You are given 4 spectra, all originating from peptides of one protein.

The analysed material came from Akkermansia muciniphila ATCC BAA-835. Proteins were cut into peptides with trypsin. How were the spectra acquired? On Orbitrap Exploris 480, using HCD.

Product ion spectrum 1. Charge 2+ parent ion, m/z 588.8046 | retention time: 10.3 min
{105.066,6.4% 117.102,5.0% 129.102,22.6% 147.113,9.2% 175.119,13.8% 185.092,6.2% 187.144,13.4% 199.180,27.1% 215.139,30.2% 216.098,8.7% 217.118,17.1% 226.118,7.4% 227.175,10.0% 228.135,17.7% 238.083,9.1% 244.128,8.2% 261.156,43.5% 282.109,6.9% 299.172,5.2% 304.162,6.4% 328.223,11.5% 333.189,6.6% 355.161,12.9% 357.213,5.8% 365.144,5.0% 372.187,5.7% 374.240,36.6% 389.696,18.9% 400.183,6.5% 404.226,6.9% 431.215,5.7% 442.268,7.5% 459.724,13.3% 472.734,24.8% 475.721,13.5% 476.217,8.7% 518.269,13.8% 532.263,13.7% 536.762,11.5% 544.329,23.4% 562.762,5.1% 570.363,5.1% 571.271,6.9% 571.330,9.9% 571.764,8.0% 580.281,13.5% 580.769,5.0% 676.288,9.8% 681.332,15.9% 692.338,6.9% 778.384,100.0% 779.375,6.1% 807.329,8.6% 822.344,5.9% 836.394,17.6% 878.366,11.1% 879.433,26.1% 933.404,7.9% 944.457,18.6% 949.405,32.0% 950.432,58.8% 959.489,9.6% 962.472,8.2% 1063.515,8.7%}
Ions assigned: 950.432 y8, 199.180 a2, 129.102 y1-H2O, 836.394 y7, 532.263 y9++, 475.721 y8++, 227.175 b2, 147.113 y1, 1063.515 y9, 933.404 y8-NH3, 692.338 y5, 779.375 y6, 372.187 int(LNGS)
Top hit: ILNGSEEMRK
Conf.: 99%
Runners-up: -
Likely interfering peptide: VQAAMAEGDER [z=2] - 175.119 y1, 228.135 b2, 299.172 b3, 304.162 y2, 676.288 y6, 807.329 y7, 878.366 y8, 949.405 y9

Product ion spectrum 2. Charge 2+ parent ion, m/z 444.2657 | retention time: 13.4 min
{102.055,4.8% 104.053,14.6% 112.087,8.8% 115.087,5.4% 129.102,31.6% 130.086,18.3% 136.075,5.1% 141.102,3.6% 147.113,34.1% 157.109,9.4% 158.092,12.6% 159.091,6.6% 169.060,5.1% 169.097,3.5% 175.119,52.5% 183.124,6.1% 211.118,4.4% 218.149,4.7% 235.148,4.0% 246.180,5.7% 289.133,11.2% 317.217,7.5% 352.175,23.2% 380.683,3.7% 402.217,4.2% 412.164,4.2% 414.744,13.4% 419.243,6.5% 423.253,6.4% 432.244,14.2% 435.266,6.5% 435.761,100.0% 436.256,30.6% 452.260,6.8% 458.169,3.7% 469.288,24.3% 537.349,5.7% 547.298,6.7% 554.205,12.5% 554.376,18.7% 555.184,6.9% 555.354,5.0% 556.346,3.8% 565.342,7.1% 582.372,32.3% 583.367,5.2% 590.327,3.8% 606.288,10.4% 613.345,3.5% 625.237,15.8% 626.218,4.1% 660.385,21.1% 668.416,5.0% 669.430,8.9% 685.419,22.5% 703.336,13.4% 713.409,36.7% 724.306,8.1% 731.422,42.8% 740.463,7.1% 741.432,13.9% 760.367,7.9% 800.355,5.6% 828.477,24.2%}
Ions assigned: 175.119 y1, 731.422 y6, 713.409 b6, 582.372 b5, 469.288 b4, 685.419 a6, 660.385 y5, 554.376 a5, 104.053 imm. M, 158.092 y1-NH3, 289.133 y2-NH3, 157.109 y1-H2O, 112.087 imm. R-NH3, 565.342 b5-NH3, 452.260 b4-NH3, 547.298 y4, 419.243 y3, 211.118 b2-NH3, 402.217 y3-NH3, 235.148 b4++
Top hit: RALQIMR
Conf.: 99%
Runners-up: -

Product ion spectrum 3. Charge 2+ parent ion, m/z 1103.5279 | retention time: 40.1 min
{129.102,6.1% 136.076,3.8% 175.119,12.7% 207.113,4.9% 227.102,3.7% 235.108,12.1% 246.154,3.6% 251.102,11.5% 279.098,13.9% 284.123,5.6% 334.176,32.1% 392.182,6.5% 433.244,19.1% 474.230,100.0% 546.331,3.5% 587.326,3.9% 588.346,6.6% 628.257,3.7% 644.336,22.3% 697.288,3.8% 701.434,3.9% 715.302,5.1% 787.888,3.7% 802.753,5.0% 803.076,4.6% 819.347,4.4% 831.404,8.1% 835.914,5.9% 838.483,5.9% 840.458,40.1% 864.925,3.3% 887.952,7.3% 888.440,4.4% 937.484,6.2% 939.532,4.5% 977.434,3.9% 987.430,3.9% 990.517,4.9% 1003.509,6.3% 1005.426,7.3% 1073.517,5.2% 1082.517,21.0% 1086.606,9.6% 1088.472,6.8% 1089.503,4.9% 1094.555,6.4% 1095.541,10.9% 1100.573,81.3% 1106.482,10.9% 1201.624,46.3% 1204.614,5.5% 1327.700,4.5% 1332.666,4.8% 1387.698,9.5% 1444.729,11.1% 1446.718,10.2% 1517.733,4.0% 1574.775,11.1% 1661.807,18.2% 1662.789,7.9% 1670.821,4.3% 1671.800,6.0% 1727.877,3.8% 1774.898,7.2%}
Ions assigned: 474.230 y4, 1100.573 y10, 1201.624 y11, 840.458 y8, 644.336 y6, 279.098 b2, 175.119 y1, 251.102 a2, 1444.729 y13, 1106.482 b10, 1387.698 y12, 1005.426 b9, 1088.472 b10-H2O, 392.182 b3, 835.914 y15++, 284.123 int(GPE), 819.347 b8, 1670.821 y15, 987.430 b9-H2O, 977.434 a9, 136.076 imm. Y, 227.102 int(PE)
Top hit: DYLSGPEGWTPYPVGIPSDR
Conf.: 99%
Runners-up: -

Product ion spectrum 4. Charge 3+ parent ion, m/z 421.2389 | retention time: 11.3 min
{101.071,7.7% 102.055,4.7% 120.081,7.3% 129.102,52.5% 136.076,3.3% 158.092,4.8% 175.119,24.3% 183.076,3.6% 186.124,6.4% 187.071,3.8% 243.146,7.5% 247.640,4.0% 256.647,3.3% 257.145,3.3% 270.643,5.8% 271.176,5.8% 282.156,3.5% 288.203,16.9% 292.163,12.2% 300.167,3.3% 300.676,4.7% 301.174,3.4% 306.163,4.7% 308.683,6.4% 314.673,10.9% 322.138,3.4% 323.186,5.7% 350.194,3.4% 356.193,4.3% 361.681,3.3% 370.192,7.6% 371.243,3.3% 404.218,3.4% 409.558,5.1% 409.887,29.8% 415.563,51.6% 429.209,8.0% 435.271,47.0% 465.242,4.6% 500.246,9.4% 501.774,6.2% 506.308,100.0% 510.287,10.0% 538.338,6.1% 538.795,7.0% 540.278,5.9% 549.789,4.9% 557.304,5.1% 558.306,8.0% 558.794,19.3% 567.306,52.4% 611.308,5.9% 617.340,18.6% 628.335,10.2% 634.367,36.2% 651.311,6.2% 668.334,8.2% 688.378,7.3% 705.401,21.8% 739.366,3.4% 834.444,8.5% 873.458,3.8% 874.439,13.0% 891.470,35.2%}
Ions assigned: 506.308 y4, 567.306 y11++, 415.563 precursor-NH3+++, 435.271 y3, 634.367 y5, 891.470 y8, 175.119 y1, 705.401 y6, 558.794 y11-NH3++, 617.340 y5-NH3, 288.203 y2, 874.439 y8-NH3, 314.673 b7++, 628.335 b7, 510.287 y9++, 834.444 y7, 558.306 y11-H2O++, 101.071 imm. Q, 370.192 b8-NH3++, 243.146 b3, 688.378 y6-NH3, 120.081 imm. F, 538.795 y10++, 186.124 b2, 501.774 y9-NH3++, 540.278 b6-NH3, 611.308 b7-NH3, 270.643 b6-NH3++, 271.176 y2-NH3, 557.304 b6, 158.092 y1-NH3, 102.055 imm. E, 306.163 b7-NH3++, 873.458 y8-H2O, 187.071 int(GE), 739.366 b8-NH3, 300.167 int(GGKG), 371.243 b4
Top hit: KGGKGEAQAFLR
Conf.: 99%
Runners-up: -

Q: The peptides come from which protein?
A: Redoxin domain protein (Amuc_0260, B2UMF4).

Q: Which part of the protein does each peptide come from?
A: KGGKGEAQAFLR (220-231), DYLSGPEGWTPYPVGIPSDR (481-500), ILNGSEEMRK (647-656), RALQIMR (664-670).

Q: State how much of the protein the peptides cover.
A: Of 730 residues, they cover 49 (7%).